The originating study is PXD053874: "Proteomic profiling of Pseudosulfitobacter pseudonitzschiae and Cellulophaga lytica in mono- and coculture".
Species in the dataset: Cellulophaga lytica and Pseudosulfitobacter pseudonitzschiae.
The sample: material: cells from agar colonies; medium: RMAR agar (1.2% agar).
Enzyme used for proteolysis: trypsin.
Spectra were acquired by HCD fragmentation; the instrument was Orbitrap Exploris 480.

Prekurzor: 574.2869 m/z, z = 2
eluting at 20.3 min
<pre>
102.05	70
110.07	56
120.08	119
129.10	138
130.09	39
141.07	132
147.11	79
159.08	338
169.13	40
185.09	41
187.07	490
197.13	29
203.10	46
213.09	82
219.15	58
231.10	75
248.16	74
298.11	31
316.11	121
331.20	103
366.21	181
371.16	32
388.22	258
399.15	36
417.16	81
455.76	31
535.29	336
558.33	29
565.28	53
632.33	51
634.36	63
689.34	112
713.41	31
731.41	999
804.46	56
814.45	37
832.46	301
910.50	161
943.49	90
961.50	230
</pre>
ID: GEETPVFGPSK (very high, 99%)
PTMs: none | Formula: C51H78N12O18 | Precursor error: +3.1 ppm | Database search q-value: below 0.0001 | Taxon: Cellulophaga lytica
Interpreted peaks:
* 147.11 = y1+
* 331.20 = y3+
* 388.22 = y4+
* 535.29 = y5+
* 634.36 = y6+
* 731.41 = y7+
* 366.21 = y7++
* 832.46 = y8+
* 961.50 = y9+
* 187.07 = b2+
* 316.11 = b3+
* 417.16 = b4+
* 129.10 = y1-H2O+
* 130.09 = y1-NH3+
* 814.45 = y8-H2O+
* 943.49 = y9-H2O+
* 298.11 = b3-H2O+
* 399.15 = b4-H2O+
* 159.08 = a2+
* 565.28 = prec-H2O++
* 169.13 = PV-CO internal
* 185.09 = PS internal
* 197.13 = PV internal
* 203.10 = ET-CO internal
* 213.09 = ET-H2O internal
* 231.10 = ET internal
* 102.05 = immonium E
* 120.08 = immonium F